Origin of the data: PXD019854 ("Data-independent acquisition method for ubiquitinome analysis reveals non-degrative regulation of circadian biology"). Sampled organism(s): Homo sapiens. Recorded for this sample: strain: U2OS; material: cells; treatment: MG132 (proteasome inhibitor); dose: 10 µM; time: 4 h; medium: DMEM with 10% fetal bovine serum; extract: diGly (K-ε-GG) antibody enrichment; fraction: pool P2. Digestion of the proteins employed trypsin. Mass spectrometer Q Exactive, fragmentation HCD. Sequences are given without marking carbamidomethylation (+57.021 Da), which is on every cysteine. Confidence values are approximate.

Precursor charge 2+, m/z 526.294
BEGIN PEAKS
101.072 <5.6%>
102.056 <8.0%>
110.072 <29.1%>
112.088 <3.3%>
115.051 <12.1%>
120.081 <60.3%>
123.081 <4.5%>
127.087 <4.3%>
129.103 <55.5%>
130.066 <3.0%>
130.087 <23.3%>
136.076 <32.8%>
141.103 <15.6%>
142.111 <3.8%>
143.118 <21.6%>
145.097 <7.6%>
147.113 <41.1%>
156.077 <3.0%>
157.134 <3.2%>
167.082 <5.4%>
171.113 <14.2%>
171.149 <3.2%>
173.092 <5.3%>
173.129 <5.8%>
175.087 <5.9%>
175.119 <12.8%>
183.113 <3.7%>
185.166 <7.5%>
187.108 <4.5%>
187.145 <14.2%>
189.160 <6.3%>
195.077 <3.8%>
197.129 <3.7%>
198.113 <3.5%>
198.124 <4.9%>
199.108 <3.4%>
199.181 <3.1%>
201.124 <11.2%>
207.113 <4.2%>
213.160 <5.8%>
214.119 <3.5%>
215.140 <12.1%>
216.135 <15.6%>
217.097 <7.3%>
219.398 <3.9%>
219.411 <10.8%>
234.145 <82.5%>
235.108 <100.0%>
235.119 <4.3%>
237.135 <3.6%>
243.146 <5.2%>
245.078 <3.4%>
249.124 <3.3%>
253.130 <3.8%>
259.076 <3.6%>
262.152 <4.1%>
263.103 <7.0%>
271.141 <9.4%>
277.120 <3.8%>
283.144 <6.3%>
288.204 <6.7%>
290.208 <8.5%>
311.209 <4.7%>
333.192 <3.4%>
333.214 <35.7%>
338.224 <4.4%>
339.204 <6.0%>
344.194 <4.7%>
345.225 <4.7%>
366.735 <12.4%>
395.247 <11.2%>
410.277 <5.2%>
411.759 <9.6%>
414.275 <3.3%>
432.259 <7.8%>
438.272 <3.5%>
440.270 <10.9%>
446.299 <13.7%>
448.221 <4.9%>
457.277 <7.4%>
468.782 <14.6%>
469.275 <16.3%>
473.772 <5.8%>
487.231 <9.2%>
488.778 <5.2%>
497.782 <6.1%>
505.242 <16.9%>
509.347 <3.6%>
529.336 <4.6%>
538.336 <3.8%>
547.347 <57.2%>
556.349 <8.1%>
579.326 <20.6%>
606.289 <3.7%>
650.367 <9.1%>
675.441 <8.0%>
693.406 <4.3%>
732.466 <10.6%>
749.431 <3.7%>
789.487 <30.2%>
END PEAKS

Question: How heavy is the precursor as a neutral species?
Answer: Result 1050.573 Da; calc: (m/z − 1.00728) × 2.

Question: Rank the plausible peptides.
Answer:
  DFK[GG]TIVSK (99%)

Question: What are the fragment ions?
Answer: 120.081 [Imm-F], 129.103 [y1-H2O], 130.087 [y1-NH3], 147.113 [y1], 185.166 [internal IV-CO], 187.108 [internal VS], 213.160 [internal IV], 215.140 [y4-NH3²⁺], 216.135 [y2-H2O], 234.145 [y2], 235.108 [a2], 263.103 [b2], 333.214 [y3], 344.194 [internal K[GG]T], 395.247 [y6²⁺], 446.299 [y4], 457.277 [internal K[GG]TI], 468.782 [y7²⁺], 487.231 [b3-H2O], 505.242 [b3], 529.336 [y5-H2O], 547.347 [y5], 556.349 [internal K[GG]TIV], 606.289 [b4], 789.487 [y6]